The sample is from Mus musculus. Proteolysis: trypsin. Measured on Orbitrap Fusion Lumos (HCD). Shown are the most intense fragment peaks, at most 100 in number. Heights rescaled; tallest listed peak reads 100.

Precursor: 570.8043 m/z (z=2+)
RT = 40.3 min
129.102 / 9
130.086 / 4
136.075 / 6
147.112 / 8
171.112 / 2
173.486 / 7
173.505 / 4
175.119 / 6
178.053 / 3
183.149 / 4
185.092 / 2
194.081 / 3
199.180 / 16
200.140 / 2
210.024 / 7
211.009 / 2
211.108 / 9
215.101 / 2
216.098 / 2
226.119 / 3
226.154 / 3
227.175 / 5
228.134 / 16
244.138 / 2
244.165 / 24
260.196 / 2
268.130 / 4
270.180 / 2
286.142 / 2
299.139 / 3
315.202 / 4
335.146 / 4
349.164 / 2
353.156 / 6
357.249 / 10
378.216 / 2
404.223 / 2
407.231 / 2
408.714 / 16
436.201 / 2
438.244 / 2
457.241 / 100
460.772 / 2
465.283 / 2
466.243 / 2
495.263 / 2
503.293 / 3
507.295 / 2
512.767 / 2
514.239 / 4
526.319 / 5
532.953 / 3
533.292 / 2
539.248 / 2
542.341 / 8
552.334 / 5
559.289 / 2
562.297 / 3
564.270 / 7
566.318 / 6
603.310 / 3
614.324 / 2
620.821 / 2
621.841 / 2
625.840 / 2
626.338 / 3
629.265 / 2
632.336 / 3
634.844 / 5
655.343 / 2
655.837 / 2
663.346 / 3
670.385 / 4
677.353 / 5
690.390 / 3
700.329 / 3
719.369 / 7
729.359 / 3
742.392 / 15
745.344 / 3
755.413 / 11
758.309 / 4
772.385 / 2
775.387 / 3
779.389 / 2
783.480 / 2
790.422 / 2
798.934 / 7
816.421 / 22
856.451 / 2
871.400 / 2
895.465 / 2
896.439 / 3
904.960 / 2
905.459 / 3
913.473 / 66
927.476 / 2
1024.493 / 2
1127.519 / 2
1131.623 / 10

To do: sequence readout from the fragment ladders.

With a charge of 2+, the precursor at m/z 570.8043 amounts to 1139.594 Da as a neutral molecule.

Starting from water plus a proton (19.018), the y series reads from the C-terminus:
y1 175.119: +156.101 = R
y3 404.223: +229.104 = a mass that would fit Q + T
y4 503.293: +99.070 = V
y5 632.336: +129.043 = E
y6 719.369: +87.033 = S
y7 816.421: +97.052 = P
y8 913.473: +97.052 = P
Spacing between the final y ion and MH+: 227.13 = a mass that would fit A + R, or L/I + N, or Q + V

Sequence with mass gaps: [227.13]PPSEV[229.104]R.

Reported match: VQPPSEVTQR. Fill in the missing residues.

VQ weighs 227.127, for the gap of 227.13.
TQ weighs 229.106, for the gap of 229.104.
Total: 1139.593 Da calculated, 1139.594 Da from the precursor.

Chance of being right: 0.99
Ion assignments:
y1+	175.119
y3+	404.223
y4+	503.293
y5+	632.336
y6+	719.369
y7+	816.421
y7++	408.714
y8+	913.473
y8++	457.241
b2+	228.134
y5-H2O+	614.324
y8-H2O+	895.465
y8-NH3+	896.439
b2-NH3+	211.108
a2+	200.140
int. PS	185.092
int. QP	226.119
Probably co-isolated: ILSQHPNHLQGQPIK (3+), giving y1+ 147.112, b2+ 227.175, y2+ 260.196, y3+ 357.249, y6+ 670.385, b7+ 790.422, b8+ 927.476, y10+ 1131.623